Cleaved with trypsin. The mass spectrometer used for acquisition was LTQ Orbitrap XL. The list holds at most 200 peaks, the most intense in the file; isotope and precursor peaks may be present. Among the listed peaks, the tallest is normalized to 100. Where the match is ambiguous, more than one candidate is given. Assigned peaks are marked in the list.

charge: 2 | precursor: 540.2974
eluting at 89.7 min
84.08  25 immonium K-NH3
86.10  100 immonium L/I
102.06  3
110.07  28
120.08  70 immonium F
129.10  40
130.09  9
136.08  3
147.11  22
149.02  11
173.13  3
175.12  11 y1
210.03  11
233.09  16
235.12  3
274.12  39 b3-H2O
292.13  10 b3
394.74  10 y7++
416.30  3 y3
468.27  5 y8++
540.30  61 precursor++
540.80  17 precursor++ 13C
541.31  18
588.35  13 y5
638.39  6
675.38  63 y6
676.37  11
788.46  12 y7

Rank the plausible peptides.
GSFLSGDKLR, 99%

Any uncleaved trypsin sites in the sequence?
The count is 1, after K8.

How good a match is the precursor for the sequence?
m/z calculated: 540.2958. Resulting error: +2.9 ppm.